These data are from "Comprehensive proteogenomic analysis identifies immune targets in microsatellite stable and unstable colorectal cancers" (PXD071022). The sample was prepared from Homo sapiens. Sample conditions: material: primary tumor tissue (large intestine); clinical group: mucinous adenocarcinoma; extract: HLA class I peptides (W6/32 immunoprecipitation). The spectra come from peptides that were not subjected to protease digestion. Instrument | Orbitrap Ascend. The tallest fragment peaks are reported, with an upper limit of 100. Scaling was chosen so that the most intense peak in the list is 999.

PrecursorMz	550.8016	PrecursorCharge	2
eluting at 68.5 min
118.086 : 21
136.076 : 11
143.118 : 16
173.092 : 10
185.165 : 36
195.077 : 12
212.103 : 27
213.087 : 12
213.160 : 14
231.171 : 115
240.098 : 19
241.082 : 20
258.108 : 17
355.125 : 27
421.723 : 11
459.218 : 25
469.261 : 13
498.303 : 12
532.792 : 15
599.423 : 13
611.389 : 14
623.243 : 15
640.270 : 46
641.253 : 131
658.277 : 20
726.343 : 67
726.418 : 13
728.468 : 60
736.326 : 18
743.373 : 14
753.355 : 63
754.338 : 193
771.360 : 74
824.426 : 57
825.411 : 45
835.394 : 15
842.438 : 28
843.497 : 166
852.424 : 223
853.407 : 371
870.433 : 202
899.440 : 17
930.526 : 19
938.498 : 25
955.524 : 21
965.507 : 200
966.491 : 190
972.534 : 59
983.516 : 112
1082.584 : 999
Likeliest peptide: QEDERIVLV - 0.99
PTMs: none; Chemical formula: C47H81N13O17; Calculated monoisotopic mass: 1099.5873 Da; Mass error: +1.2 ppm; Share of listed intensity explained: 62%; Backbone bonds with an ion: 8 of 8; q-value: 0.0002; Source protein: Immunoglobulin J chain (JCHAIN, P01591); Taxon: Homo sapiens; Order not fixed by the main ion series: none
Fragment annotation: y1 (118.09) | y2 (231.17) | y5 (599.42) | y6 (728.47) | y7 (843.50) | y8 (972.53) | b2 (258.11) | b5 (658.28) | b6 (771.36) | b7 (870.43) | b8 (983.52) | y2-H2O (213.16) | b2-H2O (240.10) | b2-NH3 (241.08) | b3-H2O (355.13) | b5-H2O (640.27) | b5-NH3 (641.25) | b6-H2O (753.36) | b6-NH3 (754.34) | b7-H2O (852.42) | b7-NH3 (853.41) | b8-H2O (965.51) | b8-NH3 (966.49) | a6 (743.37) | a7 (842.44) | a8 (955.52) | internal-ERIV (498.30)